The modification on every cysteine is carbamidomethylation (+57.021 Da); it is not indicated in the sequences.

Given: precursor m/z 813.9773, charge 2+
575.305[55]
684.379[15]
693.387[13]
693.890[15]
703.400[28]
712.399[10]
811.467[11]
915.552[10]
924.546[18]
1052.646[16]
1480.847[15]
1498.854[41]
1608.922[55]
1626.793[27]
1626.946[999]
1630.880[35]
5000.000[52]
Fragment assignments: precursor at 1626.946, y5 at 575.305, y13 at 1498.854, y6 at 703.400, b8 at 924.546, b9 at 1052.646, y12++ iso1 at 693.890, y12-H2O++ at 684.379, b13 at 1480.847, y12++ at 693.387, b7 at 811.467, b6 at 712.399, y8 at 915.552
Candidates, best first:
#1 KLQLNDVIKPTTEK - 99%
Mods: none | Theoretical neutral mass: 1625.9352 Da | Explained intensity: 88% | Bonds covered: 7 of 13 | Order taken from the database: Q3-D6, P10-E13

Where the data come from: Material from Adineta vaga was analysed. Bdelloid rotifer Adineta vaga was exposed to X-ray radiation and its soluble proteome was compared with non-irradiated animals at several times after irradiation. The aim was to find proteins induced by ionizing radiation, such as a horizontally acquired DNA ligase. Experimental condition: material: whole animal soluble protein extract. The proteins underwent trypsin digestion. Mass spectrometer: timsTOF Pro.